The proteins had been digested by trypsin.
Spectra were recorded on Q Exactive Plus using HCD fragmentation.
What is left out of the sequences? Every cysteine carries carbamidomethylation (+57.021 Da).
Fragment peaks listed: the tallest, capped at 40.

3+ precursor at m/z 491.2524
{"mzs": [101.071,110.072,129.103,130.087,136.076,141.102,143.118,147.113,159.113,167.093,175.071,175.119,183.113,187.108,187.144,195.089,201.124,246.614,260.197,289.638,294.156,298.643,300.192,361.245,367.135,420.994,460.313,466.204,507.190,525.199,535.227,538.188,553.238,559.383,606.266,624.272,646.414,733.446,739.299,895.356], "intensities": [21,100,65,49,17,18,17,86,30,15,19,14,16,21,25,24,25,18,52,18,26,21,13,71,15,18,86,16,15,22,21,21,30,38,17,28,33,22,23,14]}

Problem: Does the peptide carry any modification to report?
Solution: Nope.

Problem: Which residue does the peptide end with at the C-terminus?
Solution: K = lysine.

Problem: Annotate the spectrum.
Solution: 147.113 [y1], 260.197 [y2], 361.245 [y3], 460.313 [y4], 559.383 [y5], 646.414 [y6], 733.446 [y7], 294.156 [b3], 466.204 [b5], 553.238 [b6], 624.272 [b7], 739.299 [b8], 130.087 [y1-NH3], 535.227 [b6-H2O], 606.266 [b7-H2O], 895.356 [b10-H2O], 129.103 [a2], 159.113 [internal SV-CO], 167.093 [internal GH-CO], 175.071 [internal SS], 183.113 [internal VT-H2O], 187.108 [internal SV], 195.089 [internal GH], 201.124 [internal VT], 300.192 [internal VVT], 367.135 [internal GHGD], 110.072 [imm(H)]

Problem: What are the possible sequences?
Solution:
1. VGHGDSADSSVVTLK [0.99]

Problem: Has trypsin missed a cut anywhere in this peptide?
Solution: It has none.